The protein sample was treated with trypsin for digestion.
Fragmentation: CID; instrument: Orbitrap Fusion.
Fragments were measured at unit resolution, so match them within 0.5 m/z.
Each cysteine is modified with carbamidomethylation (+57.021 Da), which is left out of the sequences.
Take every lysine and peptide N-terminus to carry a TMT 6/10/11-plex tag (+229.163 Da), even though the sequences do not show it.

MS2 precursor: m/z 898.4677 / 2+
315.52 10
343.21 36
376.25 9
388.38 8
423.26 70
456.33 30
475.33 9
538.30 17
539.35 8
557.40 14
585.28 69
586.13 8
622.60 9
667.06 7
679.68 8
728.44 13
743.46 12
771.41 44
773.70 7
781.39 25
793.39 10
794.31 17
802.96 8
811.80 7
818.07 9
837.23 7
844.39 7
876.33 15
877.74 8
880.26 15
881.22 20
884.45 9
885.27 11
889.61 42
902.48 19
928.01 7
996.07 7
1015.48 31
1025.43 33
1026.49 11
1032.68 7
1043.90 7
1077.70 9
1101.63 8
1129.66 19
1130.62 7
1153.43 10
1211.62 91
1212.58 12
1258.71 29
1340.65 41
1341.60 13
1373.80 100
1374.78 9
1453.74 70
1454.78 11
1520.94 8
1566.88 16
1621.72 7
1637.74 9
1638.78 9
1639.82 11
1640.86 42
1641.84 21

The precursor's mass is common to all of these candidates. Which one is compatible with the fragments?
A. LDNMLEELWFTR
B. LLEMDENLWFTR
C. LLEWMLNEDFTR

Result: C, LLEWMLNEDFTR. The matched b and y ions number 6 for A, 10 for B and 19 for C.

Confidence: firm
Ion assignments:
343.21: b1+
423.26: y3+
456.33: b2+
538.30: y4+
557.40: a3+
585.28: b3+
586.13: b3+ isotope
743.46: a4+
771.41: b4+
781.39: y6+
884.45: b5-H2O+
889.61: p-H2O++
902.48: b5+
1015.48: b6+
1025.43: y8+
1026.49: y8+ isotope
1101.63: a7+
1129.66: b7+
1130.62: b7+ isotope
1211.62: y9+
1212.58: y9+ isotope
1258.71: b8+
1340.65: y10+
1341.60: y10+ isotope
1373.80: b9+
1374.78: b9+ isotope
1453.74: y11+
1454.78: y11+ isotope
1520.94: b10+
1621.72: b11+